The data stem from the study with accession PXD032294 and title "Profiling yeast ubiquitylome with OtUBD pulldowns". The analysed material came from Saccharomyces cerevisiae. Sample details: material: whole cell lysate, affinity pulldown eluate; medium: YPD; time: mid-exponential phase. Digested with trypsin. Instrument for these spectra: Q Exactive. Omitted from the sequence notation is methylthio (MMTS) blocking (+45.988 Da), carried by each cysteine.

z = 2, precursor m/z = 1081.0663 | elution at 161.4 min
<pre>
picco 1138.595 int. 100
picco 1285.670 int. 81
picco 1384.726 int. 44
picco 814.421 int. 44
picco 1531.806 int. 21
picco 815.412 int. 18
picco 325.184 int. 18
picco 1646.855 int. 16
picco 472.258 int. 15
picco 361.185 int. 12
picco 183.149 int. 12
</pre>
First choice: GFTPINFVFPNLPLEHYR
Confidence: probable, 90%
Not ruled out: -
Precursor error: +1.1 ppm
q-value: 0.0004
Protein's organism: Saccharomyces cerevisiae
Precursor neutral mass: 2160.118 Da
Assigned peaks: 361.19 [int. NFV] | 472.26 [int. PINF] | 814.42 [y6] | 1138.60 [y9] | 1285.67 [y10] | 1384.73 [y11] | 1531.81 [y12]